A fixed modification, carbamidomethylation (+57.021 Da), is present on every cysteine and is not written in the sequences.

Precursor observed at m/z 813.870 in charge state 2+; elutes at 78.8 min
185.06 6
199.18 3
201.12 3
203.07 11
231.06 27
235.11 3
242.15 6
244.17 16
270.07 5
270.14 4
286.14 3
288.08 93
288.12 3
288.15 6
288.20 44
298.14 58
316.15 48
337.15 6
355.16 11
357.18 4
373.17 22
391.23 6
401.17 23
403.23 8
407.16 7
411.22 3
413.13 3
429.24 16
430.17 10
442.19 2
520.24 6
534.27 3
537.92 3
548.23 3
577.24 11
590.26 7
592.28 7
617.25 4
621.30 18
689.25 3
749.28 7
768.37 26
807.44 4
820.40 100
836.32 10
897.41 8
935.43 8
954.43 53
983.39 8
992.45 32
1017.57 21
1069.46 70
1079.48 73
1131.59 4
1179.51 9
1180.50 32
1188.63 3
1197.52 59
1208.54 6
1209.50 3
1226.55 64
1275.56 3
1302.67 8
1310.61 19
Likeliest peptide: DSLLQDGEFSMDLR selected as M+1
Probability: 0.90
Modified residues: none; Calculated monoisotopic mass: 1624.7403 Da; Explained intensity: 45%; Cleavages seen: 11 of 13; Protein match: Profilin-1 (PFN1, P07737); Protein positions: 76-89; Taxon: Homo sapiens; Neutral mass: 1625.725 Da (M+1 peak); Order not shown by the fragments: D1-S2, L13-R14
Fragment matches: 288.20 y2, 403.23 y3, 534.27 y4, 621.30 y5, 768.37 y6, 897.41 y7, 954.43 y8, 1069.46 y9, 1197.52 y10, 1310.61 y11, 203.07 b2, 316.15 b3, 429.24 b4, 1179.51 y10-H2O, 1180.50 y10-NH3, 590.26 y10-H2O++, 185.06 b2-H2O, 298.14 b3-H2O, 411.22 b4-H2O, 288.15 a3, 201.12 int SL, 235.11 int FS, 242.15 int LQ, 357.18 int LQD

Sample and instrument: Organism(s): Homo sapiens. Conditions of this sample: material: exosomes (extracellular vesicles) from AML blasts; clinical group: acute myeloid leukemia; method: LC-MS/MS, Q Exactive. Digested with trypsin. Fragment ions were generated by HCD.